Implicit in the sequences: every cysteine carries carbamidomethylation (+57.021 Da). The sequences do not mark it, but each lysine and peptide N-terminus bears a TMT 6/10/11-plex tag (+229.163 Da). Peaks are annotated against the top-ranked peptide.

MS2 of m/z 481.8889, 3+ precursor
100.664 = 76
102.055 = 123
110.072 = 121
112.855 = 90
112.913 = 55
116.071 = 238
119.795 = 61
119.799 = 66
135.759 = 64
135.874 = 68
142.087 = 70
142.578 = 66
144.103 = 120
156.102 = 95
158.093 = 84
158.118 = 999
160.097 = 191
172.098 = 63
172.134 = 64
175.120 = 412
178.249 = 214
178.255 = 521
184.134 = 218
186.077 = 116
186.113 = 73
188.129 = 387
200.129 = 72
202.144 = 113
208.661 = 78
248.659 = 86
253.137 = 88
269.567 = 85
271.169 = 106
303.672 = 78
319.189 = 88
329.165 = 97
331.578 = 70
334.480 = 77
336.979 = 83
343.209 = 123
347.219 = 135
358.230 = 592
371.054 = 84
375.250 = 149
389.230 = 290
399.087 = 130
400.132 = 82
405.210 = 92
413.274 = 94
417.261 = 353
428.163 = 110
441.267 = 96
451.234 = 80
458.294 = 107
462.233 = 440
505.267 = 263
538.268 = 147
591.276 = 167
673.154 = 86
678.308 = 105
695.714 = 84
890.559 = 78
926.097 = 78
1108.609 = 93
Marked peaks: imm. E (102.055); y1-NH3 (158.093); y1 (175.120); b2 (358.230); y3 (405.210); b3-CH4SO (441.267); y4 (462.233); b3 (505.267); y5 (591.276); y6 (678.308)
Likeliest peptide: AGM(+15.99)M(+15.99)NSEGTER
Match confidence: confident
Modifications: oxidation on M3 and oxidation on M4
Molecular formula: C52[13C]4H95N16[15N]O23S2
Precursor error: +8.0 ppm
Bond coverage: 7 of 10
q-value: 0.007
Protein match: Carbon monoxide dehydrogenase (Dhaf_0882, B8FX59)
Position in protein: 483-493
Organism: Desulfitobacterium hafniense
Order not shown by the fragments: A1-G2, M4-N5, T9-E10

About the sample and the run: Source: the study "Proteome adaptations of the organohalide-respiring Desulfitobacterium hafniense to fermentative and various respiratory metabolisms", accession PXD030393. Sampled organism(s): Desulfitobacterium hafniense DCB-2. Sample details: strain: DCB-2; material: cells; extract: OFF-Gel peptide fraction; fraction: 02. Enzyme: trypsin. The fragmentation method was HCD, and the measurements were made on Orbitrap Fusion Lumos.